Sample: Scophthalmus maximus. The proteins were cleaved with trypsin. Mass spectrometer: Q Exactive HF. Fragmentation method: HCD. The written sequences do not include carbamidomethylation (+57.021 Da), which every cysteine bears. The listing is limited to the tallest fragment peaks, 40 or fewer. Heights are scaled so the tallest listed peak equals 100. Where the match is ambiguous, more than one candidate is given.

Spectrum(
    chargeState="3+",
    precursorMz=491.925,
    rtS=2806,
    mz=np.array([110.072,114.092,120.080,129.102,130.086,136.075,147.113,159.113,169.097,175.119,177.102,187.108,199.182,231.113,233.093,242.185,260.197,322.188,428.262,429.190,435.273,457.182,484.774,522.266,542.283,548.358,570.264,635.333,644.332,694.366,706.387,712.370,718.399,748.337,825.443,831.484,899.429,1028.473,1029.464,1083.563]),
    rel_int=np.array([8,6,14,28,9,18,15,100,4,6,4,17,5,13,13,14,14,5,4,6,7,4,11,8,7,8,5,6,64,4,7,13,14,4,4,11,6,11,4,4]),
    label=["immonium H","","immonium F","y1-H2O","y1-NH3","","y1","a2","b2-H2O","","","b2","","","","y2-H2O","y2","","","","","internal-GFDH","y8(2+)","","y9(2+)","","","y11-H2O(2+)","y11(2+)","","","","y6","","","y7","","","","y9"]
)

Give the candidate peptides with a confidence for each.
SVGFDHLSLEELK (confidence 0.99)

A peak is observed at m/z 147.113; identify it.
m/z 147.113 = y1; the last residue (K), charge 1+.

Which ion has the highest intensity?
m/z: 159.113 | Ion: a2 | Description: the first 2 residues (SV), charge 1+, minus CO

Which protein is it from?
Glyoxylate reductase/hydroxypyruvate reductase (SMAX5B_007339, A0A2U9BNH5), residues 111 to 123; the same sequence is also encoded elsewhere (other genes: 2).

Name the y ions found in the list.
y1, y2, y6, y7, y8, y9 and y11.